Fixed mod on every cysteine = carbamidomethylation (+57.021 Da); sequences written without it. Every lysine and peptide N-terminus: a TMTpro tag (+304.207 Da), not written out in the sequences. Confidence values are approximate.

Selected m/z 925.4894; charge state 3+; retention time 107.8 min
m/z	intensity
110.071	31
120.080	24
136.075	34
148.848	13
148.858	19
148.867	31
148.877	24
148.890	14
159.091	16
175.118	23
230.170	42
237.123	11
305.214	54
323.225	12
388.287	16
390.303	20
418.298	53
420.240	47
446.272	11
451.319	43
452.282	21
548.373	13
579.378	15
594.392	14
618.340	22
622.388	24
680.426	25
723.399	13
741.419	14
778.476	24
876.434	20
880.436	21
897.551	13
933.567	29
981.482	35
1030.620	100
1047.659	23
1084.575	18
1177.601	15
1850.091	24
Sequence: DPTFDTITYEWAPPGVTQK
Match confidence: 0.99
Monoisotopic mass: 2773.4460 Da
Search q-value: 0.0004
Protein match: LIM and cysteine-rich domains protein 1 (Lmcd1, Q8VEE1)
Taxon: Mus musculus
Observed mass: 2773.446 Da
Stretches of unproven order: P2-T3, F4-D5, I7-A12, P14-V16
Annotated peaks: 120.080 Imm-F | 136.075 Imm-Y | 159.091 Imm-W | 305.214 whole tag | 420.240 b1 | 451.319 y1 | 579.378 y2 | 618.340 b3 | 680.426 y3 | 880.436 b5 | 933.567 y6 | 981.482 b6 | 1030.620 y7 | 1177.601 b8-H2O

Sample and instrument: The specimen is from Mus musculus. Sample details: material: chondrocytes; extract: total protein (unenriched); fraction: 03. Enzyme used for proteolysis: trypsin. The mass spectrometer was Orbitrap Fusion Lumos.